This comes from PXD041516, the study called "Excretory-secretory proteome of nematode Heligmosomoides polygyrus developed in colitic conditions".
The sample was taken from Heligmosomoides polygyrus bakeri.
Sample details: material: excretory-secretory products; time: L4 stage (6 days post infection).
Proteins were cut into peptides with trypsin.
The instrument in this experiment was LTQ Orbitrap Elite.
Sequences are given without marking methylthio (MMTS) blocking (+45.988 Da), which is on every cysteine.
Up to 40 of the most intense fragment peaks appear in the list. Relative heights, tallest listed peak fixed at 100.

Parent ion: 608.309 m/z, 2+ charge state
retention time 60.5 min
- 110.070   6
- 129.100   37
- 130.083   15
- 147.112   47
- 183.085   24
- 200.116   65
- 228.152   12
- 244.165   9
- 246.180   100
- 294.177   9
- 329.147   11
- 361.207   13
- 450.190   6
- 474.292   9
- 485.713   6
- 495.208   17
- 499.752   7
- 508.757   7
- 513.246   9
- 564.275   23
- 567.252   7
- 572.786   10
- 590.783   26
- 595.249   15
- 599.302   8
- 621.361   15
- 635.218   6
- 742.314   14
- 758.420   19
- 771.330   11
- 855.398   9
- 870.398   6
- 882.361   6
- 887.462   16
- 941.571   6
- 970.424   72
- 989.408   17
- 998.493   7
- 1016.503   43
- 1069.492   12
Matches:
1) AQEEHFLDVK [probable]
Mods: none; Monoisotopic mass: 1214.5932 Da; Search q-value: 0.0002; Protein: Proline-rich protein 36-like (HPBE_LOCUS6178, A0A183FHE2); Protein's organism: Heligmosomoides polygyrus; Specificity: one end was not made by the enzyme; Order not shown by the fragments: none
Assigned peaks: H immonium at 110.07, y1+ at 147.11, y2+ at 246.18, b3+ at 329.15, y3+ at 361.21, y4+ at 474.29, b8++ at 485.71, y8-H2O++ at 499.75, y8++ at 508.76, HFLD internal at 513.25, y9-NH3++ at 564.28, a5+ at 567.25, y9++ at 572.79, b5+ at 595.25, parent-H2O++ at 599.30, y5+ at 621.36, b6+ at 742.31, y6+ at 758.42, b7+ at 855.40, y7+ at 887.46, b8+ at 970.42, y8-H2O+ at 998.49, y8+ at 1016.50, b9+ at 1069.49